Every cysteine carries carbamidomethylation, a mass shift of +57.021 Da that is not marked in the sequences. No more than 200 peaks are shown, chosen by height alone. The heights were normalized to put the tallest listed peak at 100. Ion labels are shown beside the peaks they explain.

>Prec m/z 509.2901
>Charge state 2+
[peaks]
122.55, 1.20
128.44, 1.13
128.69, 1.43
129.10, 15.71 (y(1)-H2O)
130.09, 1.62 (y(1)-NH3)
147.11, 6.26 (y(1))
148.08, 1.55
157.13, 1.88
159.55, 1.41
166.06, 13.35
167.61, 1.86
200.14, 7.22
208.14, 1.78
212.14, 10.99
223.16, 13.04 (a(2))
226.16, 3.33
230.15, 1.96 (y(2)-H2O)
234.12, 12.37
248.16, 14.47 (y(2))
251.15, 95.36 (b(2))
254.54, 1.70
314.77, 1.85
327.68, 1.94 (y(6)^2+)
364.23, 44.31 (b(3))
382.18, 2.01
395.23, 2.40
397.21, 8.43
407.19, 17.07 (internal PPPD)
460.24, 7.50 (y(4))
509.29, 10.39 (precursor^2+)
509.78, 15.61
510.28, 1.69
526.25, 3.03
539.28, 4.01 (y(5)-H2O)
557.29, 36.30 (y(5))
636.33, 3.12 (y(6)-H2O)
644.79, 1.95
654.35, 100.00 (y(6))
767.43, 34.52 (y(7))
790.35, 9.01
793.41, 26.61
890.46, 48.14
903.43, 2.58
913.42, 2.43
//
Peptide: LHLPPPDTK
Certainty: secure, 99%
Competing matches: none
Precursor mass error: +0.2 ppm
Bonds covered: 6 of 8
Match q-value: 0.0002
Protein match: Protein FAM151B isoform X1 (LOC113497457, A0A7E5VWZ6)
Organism: Trichoplusia ni
Observed mass: 1016.566 Da

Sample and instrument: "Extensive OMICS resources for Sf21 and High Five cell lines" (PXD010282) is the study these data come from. The study covers Spodoptera frugiperda and Trichoplusia ni. Recorded for this sample: strain: High Five; material: cells; extract: tryptic peptides, high pH reversed-phase prefractionated; method: MaxQuant Andromeda peak list, HCD FTMS. The enzyme used for digestion was trypsin. Multiply charged fragments may be listed at their singly charged m/z, since the data were charge-deconvoluted.